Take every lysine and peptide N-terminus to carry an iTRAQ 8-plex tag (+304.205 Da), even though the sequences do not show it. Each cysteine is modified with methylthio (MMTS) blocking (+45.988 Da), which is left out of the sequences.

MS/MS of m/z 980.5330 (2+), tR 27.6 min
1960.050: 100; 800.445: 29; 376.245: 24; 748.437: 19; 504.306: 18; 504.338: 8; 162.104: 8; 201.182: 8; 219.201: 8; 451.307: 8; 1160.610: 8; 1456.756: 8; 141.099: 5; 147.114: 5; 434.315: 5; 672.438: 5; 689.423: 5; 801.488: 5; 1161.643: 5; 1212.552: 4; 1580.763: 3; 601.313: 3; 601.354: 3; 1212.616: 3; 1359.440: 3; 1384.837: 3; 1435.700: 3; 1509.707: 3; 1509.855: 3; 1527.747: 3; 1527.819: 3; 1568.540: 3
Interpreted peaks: y1 at 451.307, y4 at 748.437, y8 at 1160.610, y11 at 1456.756, b1 at 376.245, b2 at 504.306, b3 at 601.354, b5 at 800.445, b9 at 1212.616, parent at 1960.050
Plausible peptides:
  AQPAQPADEPAEK | 90%
Molecular formula: C71[13C]14H138N22[15N]2O28
Theoretical neutral mass: 1959.0523 Da
Mass error: -0.4 ppm
Backbone bonds with an ion: 6 of 12
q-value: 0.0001
Source protein: Proteasome subunit alpha type-1 (PSMA1, P25786)
Position in protein: 244-256
Species: Homo sapiens
Measured neutral mass: 1959.051 Da
Residues whose order the peaks leave open: A4-Q5, P6-E9, P10-E12

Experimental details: The analysed material came from Homo sapiens. Sample conditions: strain: Calu-3; material: cells. Cleavage enzyme: trypsin. Run on TripleTOF 5600.